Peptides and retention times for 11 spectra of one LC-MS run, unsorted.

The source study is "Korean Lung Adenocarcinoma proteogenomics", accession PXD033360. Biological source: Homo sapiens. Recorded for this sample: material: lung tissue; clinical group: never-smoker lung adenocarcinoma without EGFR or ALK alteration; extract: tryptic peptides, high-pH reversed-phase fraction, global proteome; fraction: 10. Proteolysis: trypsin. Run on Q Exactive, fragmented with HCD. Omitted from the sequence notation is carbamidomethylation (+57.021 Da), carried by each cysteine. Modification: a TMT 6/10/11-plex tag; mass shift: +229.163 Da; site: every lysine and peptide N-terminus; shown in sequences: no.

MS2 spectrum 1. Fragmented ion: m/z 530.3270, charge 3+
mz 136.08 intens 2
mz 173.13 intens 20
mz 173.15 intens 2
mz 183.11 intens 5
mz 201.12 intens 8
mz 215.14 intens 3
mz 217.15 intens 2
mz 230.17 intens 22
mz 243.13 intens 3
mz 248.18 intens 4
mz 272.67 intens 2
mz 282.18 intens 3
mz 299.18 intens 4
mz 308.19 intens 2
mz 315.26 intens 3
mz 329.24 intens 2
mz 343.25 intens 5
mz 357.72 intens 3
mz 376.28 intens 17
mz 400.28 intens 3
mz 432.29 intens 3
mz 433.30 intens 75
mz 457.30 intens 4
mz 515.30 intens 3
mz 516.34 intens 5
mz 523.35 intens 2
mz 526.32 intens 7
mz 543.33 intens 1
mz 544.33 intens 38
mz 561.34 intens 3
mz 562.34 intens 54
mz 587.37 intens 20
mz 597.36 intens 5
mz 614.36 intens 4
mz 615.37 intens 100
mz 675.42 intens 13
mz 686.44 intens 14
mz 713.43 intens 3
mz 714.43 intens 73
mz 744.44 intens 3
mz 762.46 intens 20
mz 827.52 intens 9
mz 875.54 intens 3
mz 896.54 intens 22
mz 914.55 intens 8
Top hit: LGGSAVISLEGK - 99%
Fragment matches:
m/z 615.37: b5
m/z 433.30: y2
m/z 714.43: b6
m/z 562.34: y3
m/z 544.33: b4
m/z 230.17: whole tag
m/z 896.54: b8-H2O
m/z 762.46: y5
m/z 587.37: a5
m/z 173.13: int IS-CO
m/z 376.28: y1
m/z 686.44: a6
m/z 675.42: y4
m/z 827.52: b7
m/z 201.12: int IS
m/z 914.55: b8
m/z 526.32: b4-H2O
m/z 343.25: b1
m/z 183.11: int IS-H2O
m/z 516.34: a4
m/z 597.36: b5-H2O
m/z 457.30: b3
m/z 215.14: int LE-CO
m/z 400.28: b2
m/z 875.54: y6
m/z 243.13: int LE
m/z 315.26: a1
m/z 744.44: y5-H2O
m/z 217.15: y2++
m/z 272.67: y3-H2O++
Elution time: 145.1 minutes

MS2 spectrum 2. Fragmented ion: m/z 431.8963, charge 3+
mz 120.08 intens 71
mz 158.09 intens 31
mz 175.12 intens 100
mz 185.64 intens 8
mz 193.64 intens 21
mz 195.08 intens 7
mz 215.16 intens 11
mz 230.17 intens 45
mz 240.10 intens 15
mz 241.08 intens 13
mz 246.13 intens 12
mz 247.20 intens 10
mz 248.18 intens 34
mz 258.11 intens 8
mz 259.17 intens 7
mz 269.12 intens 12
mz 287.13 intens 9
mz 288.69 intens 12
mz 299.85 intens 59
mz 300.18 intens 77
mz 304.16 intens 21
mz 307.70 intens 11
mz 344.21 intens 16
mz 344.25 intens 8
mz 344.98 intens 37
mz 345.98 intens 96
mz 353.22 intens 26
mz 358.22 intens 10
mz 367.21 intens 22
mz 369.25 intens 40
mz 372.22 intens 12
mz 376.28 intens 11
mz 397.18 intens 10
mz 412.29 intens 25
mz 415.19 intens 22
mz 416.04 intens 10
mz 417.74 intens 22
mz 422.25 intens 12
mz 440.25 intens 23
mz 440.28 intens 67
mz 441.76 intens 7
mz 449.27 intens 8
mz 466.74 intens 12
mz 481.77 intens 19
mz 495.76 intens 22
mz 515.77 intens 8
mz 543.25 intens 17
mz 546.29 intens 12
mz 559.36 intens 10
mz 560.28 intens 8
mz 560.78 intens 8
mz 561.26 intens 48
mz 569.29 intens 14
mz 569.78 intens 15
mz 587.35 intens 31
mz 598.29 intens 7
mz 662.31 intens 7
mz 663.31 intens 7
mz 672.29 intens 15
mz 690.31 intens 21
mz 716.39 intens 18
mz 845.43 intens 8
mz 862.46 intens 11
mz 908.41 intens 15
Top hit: RAFEEQER - 99%
Fragment matches:
m/z 175.12: y1
m/z 120.08: F immonium
m/z 440.28: b2-NH3
m/z 561.26: y4
m/z 230.17: whole tag
m/z 158.09: y1-NH3
m/z 587.35: b3-NH3
m/z 367.21: b4++
m/z 415.19: y3-NH3
m/z 495.76: b6++
m/z 690.31: y5
m/z 193.64: b1++
m/z 304.16: y2
m/z 716.39: b4-NH3
m/z 543.25: y4-H2O
m/z 908.41: y7
m/z 240.10: int EQ-H2O
m/z 672.29: y5-H2O
m/z 862.46: b5
m/z 287.13: y2-NH3
m/z 258.11: int EQ
m/z 560.78: b7++ iso1
m/z 560.28: b7++
m/z 845.43: b5-NH3
Elution time: 68.6 minutes

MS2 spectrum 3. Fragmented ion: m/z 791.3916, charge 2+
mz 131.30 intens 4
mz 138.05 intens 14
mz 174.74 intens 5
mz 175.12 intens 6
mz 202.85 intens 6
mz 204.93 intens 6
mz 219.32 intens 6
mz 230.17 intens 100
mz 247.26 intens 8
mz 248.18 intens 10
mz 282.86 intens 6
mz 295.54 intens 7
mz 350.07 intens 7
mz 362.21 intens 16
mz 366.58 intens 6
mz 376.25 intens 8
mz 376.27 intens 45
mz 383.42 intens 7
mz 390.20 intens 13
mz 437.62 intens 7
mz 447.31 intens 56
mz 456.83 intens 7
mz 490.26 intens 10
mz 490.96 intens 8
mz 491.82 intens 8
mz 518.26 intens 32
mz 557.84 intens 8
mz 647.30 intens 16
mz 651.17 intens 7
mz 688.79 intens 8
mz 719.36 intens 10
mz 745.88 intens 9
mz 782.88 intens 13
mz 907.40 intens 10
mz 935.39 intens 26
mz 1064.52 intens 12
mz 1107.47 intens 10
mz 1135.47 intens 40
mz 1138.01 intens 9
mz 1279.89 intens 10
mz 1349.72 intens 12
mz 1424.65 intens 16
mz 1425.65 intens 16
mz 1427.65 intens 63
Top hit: CQQ[Deamidated]CQAEAK - 98%
Fragment matches:
m/z 230.17: whole tag
m/z 447.31: y2
m/z 376.27: y1
m/z 1135.47: b7
m/z 518.26: b2
m/z 935.39: b5
m/z 362.21: a1
m/z 647.30: b3
m/z 390.20: b1
m/z 782.88: p-NH3++
m/z 1064.52: y7
m/z 490.26: a2
m/z 907.40: a5
m/z 1107.47: a7
Elution time: 75.6 minutes

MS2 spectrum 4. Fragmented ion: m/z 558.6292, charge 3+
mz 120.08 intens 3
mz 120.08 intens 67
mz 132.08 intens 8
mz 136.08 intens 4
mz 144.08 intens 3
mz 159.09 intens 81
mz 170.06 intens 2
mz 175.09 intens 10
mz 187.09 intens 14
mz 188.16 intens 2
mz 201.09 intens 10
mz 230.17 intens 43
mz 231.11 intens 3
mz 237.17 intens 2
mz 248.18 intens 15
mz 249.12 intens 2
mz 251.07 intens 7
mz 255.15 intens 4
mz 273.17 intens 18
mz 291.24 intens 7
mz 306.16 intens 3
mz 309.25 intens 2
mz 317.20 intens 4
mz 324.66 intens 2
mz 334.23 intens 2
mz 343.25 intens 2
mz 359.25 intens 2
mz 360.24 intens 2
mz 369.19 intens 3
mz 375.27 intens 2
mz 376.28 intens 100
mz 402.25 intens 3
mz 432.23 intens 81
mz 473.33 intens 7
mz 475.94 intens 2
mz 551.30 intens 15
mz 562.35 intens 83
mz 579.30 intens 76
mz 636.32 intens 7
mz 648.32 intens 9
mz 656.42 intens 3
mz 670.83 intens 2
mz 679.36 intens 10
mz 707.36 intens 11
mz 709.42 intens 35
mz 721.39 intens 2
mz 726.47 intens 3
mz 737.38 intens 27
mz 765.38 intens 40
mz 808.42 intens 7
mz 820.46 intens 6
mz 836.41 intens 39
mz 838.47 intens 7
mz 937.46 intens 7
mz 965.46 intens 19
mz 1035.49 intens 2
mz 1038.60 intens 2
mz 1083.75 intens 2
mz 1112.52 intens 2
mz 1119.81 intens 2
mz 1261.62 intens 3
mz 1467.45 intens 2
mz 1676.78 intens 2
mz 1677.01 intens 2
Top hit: SDFWAEFWK - 99%
Fragment matches:
m/z 376.28: y1
m/z 562.35: y2
m/z 159.09: W immonium
m/z 432.23: b2
m/z 579.30: b3
m/z 120.08: F immonium
m/z 230.17: whole tag
m/z 765.38: b4
m/z 836.41: b5
m/z 709.42: y3
m/z 737.38: a4
m/z 965.46: b6
m/z 273.17: y2-NH3++
m/z 551.30: a3
m/z 201.09: int AE
m/z 937.46: a6
m/z 838.47: y4
m/z 808.42: a5
m/z 820.46: y4-H2O
m/z 317.20: b1
m/z 1112.52: b7
m/z 359.25: y1-NH3
m/z 670.83: y8-NH3++
Elution time: 171.9 minutes

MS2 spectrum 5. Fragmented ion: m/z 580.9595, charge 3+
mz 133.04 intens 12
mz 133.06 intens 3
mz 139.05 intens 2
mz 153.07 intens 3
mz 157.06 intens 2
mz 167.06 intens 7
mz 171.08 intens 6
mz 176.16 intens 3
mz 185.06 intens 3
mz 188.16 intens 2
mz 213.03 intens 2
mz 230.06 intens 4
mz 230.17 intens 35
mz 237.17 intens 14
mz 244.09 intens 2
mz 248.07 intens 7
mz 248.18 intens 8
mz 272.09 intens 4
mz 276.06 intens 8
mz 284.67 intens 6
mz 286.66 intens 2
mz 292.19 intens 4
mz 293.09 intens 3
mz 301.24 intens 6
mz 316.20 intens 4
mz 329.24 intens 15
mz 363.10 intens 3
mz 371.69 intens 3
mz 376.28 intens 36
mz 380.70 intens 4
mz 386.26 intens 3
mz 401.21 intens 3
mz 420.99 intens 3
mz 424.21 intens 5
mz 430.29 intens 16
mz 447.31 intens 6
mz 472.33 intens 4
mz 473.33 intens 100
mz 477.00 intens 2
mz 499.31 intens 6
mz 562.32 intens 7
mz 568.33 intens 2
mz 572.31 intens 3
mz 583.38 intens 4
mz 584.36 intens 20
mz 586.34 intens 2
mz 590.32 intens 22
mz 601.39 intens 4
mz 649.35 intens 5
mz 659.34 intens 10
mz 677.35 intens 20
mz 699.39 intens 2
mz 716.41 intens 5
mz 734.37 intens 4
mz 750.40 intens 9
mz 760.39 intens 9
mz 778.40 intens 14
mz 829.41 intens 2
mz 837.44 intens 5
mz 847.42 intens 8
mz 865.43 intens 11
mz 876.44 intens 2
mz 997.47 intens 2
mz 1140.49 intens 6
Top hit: VTCSTSCDQPK - 99%
Fragment matches:
m/z 473.33: y2
m/z 376.28: y1
m/z 230.17: whole tag
m/z 590.32: b3
m/z 584.36: y3-NH3
m/z 677.35: b4
m/z 430.29: b2
m/z 329.24: b1
m/z 778.40: b5
m/z 237.17: y2++
m/z 133.04: C(cam) immonium
m/z 865.43: b6
m/z 659.34: b4-H2O
m/z 760.39: b5-H2O
m/z 750.40: a5
m/z 276.06: int CD
m/z 847.42: b6-H2O
m/z 248.07: int CS
m/z 562.32: a3
m/z 301.24: a1
m/z 1140.49: b8
m/z 837.44: a6
m/z 649.35: a4
m/z 716.41: y4
m/z 230.06: int CS-H2O
m/z 601.39: y3
m/z 583.38: y3-H2O
m/z 363.10: int SCD
m/z 572.31: b3-H2O
m/z 699.39: y4-NH3
m/z 876.44: y5
m/z 244.09: int DQ
Elution time: 86.7 minutes

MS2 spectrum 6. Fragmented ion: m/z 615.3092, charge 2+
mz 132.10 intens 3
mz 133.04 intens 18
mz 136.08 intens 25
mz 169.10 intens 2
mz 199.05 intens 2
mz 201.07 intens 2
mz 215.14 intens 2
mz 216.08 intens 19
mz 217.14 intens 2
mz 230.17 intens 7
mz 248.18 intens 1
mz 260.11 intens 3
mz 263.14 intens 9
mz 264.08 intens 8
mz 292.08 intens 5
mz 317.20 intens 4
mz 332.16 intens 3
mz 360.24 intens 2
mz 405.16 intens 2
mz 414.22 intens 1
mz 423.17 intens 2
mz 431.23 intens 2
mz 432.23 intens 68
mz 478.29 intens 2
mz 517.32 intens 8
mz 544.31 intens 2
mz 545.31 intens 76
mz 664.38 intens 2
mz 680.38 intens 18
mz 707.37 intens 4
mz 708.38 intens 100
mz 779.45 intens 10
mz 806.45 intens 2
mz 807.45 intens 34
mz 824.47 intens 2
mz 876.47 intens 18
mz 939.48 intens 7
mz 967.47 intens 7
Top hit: SDIYVCMI - 99%
Fragment matches:
m/z 708.38: b4
m/z 545.31: b3
m/z 432.23: b2
m/z 807.45: b5
m/z 136.08: Y immonium
m/z 133.04: C(cam) immonium
m/z 680.38: a4
m/z 779.45: a5
m/z 263.14: y2
m/z 264.08: int CM-CO
m/z 517.32: a3
m/z 967.47: b6
m/z 230.17: whole tag
m/z 939.48: a6
m/z 292.08: int CM
m/z 317.20: b1
m/z 132.10: y1
m/z 260.11: int VC
m/z 405.16: y3-H2O
m/z 423.17: y3
m/z 414.22: b2-H2O
Elution time: 164.3 minutes

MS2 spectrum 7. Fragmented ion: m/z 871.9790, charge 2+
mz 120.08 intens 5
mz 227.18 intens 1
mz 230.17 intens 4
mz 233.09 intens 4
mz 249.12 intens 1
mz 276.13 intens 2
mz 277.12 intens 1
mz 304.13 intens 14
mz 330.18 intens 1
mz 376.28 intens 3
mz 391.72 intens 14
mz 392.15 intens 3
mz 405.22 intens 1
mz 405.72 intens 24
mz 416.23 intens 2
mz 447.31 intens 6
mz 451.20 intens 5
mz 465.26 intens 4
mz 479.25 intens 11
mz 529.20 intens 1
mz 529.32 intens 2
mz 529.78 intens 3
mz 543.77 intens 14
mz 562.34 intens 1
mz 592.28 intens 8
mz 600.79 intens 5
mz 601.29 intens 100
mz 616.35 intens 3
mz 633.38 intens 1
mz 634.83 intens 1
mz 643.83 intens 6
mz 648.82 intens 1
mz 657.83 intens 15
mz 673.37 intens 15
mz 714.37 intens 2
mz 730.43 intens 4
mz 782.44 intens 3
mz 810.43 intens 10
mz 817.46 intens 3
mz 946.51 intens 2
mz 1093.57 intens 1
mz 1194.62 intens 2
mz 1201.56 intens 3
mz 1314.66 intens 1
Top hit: GELSGHFEDLLLAI - 99%
Fragment matches:
m/z 601.29: b9++
m/z 673.37: b5
m/z 657.83: b10++
m/z 543.77: b8++
m/z 479.25: b7++
m/z 810.43: b6
m/z 592.28: b9-H2O++
m/z 120.08: F immonium
m/z 230.17: whole tag
m/z 616.35: b4
m/z 392.15: int FED
m/z 782.44: a6
m/z 1201.56: b9
m/z 714.37: b11++
m/z 416.23: b2
m/z 529.32: b3
m/z 277.12: int FE
m/z 648.82: b10-H2O++
m/z 529.20: int HFED
m/z 1314.66: b10
m/z 227.18: int LL
m/z 249.12: int FE-CO
Elution time: 173.6 minutes

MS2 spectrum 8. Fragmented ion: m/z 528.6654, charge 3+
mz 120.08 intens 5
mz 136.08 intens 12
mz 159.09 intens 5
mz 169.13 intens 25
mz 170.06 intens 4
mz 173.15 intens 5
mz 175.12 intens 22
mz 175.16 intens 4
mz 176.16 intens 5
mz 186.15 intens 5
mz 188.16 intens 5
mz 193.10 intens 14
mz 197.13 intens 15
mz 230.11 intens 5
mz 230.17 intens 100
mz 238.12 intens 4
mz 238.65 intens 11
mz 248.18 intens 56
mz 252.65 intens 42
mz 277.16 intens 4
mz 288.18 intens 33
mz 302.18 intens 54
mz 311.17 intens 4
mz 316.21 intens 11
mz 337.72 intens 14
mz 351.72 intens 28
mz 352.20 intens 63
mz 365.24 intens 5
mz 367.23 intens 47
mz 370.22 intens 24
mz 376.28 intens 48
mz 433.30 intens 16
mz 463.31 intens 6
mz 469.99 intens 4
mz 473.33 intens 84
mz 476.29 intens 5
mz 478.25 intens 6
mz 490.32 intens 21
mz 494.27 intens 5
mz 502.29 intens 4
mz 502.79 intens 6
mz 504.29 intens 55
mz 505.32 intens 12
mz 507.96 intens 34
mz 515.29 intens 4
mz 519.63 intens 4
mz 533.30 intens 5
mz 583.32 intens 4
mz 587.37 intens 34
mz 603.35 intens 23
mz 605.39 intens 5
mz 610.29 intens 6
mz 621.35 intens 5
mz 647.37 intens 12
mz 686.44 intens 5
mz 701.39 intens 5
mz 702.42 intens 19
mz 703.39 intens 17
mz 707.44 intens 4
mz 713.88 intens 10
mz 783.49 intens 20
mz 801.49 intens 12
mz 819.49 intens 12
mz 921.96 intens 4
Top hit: HHVVVPVNPK - 99%
Fragment matches:
m/z 230.17: whole tag
m/z 473.33: y2
m/z 504.29: b2
m/z 302.18: b3++
m/z 376.28: y1
m/z 367.23: b1
m/z 252.65: b2++
m/z 587.37: y3
m/z 351.72: b4++
m/z 169.13: int VP-CO
m/z 603.35: b3
m/z 783.49: y5
m/z 702.42: b4
m/z 197.13: int VP
m/z 801.49: b5
m/z 476.29: a2
m/z 686.44: y4
m/z 311.17: int PVN
Elution time: 83.8 minutes

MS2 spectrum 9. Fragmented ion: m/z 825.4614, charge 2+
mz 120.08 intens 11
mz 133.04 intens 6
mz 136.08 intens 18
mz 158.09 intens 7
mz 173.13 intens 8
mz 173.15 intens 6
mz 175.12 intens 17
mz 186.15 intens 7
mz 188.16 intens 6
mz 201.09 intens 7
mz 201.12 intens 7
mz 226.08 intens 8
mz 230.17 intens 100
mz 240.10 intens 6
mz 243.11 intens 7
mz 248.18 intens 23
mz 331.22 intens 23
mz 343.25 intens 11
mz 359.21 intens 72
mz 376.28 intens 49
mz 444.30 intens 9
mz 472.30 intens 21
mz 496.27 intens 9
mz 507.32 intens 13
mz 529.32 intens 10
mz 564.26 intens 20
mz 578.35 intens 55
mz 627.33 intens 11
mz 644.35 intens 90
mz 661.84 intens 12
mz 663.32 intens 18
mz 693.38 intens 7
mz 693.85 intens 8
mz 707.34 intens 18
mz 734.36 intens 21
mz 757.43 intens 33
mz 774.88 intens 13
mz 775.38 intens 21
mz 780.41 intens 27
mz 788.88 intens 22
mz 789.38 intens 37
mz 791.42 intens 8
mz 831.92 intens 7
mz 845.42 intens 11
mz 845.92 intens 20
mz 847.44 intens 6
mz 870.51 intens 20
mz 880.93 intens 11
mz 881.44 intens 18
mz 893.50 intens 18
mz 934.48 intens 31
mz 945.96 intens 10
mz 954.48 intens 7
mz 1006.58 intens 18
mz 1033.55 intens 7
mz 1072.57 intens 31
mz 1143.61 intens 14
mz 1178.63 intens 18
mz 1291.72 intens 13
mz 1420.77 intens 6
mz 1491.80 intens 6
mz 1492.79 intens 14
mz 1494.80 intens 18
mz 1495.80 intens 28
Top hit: EIGN[Deamidated]IISDAMK - 99%
Fragment matches:
m/z 230.17: whole tag
m/z 644.35: b4
m/z 359.21: b1
m/z 578.35: y3
m/z 376.28: y1
m/z 757.43: b5
m/z 1072.57: b8
m/z 780.41: y5
m/z 331.22: a1
m/z 472.30: b2
m/z 870.51: b6
m/z 1178.63: y9
m/z 1006.58: y7
m/z 893.50: y6
m/z 1143.61: b9
m/z 1291.72: y10
m/z 507.32: y2
m/z 529.32: b3
m/z 444.30: a2
m/z 173.13: int IS-CO
m/z 693.38: y4
m/z 201.12: int IS
Elution time: 160.4 minutes

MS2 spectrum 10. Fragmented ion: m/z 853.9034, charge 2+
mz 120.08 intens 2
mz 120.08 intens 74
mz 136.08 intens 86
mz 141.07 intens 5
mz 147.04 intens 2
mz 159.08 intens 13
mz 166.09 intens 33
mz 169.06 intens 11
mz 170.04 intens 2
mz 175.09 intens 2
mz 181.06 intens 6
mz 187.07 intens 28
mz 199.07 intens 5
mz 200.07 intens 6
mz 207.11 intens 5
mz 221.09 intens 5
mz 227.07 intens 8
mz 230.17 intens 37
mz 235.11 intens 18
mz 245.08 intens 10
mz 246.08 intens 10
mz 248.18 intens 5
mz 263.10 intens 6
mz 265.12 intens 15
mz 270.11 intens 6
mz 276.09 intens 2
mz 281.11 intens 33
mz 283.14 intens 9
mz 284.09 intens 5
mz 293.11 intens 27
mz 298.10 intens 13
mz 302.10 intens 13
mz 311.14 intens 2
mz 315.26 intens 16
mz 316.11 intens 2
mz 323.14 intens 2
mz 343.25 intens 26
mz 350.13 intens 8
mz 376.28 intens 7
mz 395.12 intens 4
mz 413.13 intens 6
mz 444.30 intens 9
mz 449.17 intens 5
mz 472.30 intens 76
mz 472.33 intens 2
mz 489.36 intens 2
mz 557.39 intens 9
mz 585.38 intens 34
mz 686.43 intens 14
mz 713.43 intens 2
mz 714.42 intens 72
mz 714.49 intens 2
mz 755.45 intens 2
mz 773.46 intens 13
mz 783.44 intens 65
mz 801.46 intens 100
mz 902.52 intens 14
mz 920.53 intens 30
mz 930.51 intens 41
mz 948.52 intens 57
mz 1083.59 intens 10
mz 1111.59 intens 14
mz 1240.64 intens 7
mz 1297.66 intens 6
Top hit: IEIESFYEGEDF - 99%
Fragment matches:
m/z 801.46: b5
m/z 136.08: Y immonium
m/z 472.30: b2
m/z 120.08: F immonium
m/z 714.42: b4
m/z 783.44: b5-H2O
m/z 948.52: b6
m/z 930.51: b6-H2O
m/z 230.17: whole tag
m/z 585.38: b3
m/z 281.11: y2
m/z 166.09: y1
m/z 920.53: a6
m/z 187.07: int EG
m/z 293.11: int YE
m/z 343.25: b1
m/z 235.11: int SF
m/z 315.26: a1
m/z 265.12: int YE-CO
m/z 686.43: a4
m/z 1111.59: b7
m/z 773.46: a5
m/z 159.08: int EG-CO
m/z 298.10: int EGE-H2O
m/z 302.10: int GED
m/z 169.06: int EG-H2O
m/z 245.08: int ED
m/z 1083.59: a7
m/z 283.14: int FY-CO
m/z 444.30: a2
m/z 557.39: a3
m/z 227.07: int ED-H2O
m/z 350.13: int YEG
m/z 1240.64: b8
m/z 263.10: y2-H2O
m/z 1297.66: b9
m/z 284.09: int GED-H2O
m/z 449.17: y4-H2O
m/z 207.11: int SF-CO
m/z 316.11: int EGE
m/z 311.14: int FY
Elution time: 172.9 minutes

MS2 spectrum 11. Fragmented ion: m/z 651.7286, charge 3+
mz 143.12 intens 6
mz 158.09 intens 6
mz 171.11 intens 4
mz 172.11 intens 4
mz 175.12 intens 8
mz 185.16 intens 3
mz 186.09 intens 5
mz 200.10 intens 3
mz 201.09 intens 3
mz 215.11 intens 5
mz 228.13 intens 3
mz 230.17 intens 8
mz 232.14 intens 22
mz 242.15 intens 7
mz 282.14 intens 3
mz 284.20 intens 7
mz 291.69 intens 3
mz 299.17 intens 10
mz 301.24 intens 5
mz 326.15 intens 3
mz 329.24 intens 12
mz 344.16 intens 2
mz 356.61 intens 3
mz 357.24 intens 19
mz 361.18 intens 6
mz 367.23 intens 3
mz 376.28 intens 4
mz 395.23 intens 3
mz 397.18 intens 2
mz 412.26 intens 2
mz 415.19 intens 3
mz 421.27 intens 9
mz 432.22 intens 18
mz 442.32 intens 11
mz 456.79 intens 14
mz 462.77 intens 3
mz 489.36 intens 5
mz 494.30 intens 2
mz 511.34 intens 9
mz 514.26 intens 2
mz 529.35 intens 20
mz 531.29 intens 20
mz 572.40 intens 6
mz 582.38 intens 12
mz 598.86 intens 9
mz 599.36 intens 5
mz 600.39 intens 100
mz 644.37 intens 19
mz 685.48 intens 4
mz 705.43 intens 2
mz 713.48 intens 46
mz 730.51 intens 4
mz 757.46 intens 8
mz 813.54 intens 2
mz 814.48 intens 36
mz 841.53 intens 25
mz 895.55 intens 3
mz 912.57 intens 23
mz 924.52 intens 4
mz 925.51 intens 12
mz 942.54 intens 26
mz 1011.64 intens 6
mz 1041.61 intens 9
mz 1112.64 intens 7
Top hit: VLSALQAVQGLLVAQ[Deamidated]GR - 99%
Fragment matches:
m/z 600.39: b4
m/z 713.48: b5
m/z 814.48: y8
m/z 942.54: y9
m/z 841.53: b6
m/z 912.57: b7
m/z 232.14: y2
m/z 531.29: y5
m/z 529.35: b3
m/z 644.37: y6
m/z 432.22: y4
m/z 329.24: b1
m/z 582.38: b4-H2O
m/z 925.51: y9-NH3
m/z 442.32: b2
m/z 299.17: int QAV
m/z 511.34: b3-H2O
m/z 1041.61: y10
m/z 175.12: y1
m/z 757.46: y7
m/z 230.17: whole tag
m/z 242.15: int LQ
m/z 1112.64: y11
m/z 284.20: int GLL
m/z 1011.64: b8
m/z 158.09: y1-NH3
m/z 361.18: y3
m/z 143.12: int AV-CO
m/z 572.40: a4
m/z 186.09: int QG
m/z 215.11: y2-NH3
m/z 301.24: a1
m/z 171.11: int AV
m/z 685.48: a5
m/z 172.11: int QA-CO
m/z 228.13: int VQ
m/z 200.10: int QA
m/z 201.09: int AQ[Deamidated]
m/z 415.19: y4-NH3
m/z 895.55: b7-NH3
m/z 813.54: a6
m/z 412.26: int LQAV
m/z 514.26: y5-NH3
m/z 344.16: y3-NH3
Elution time: 175.3 minutes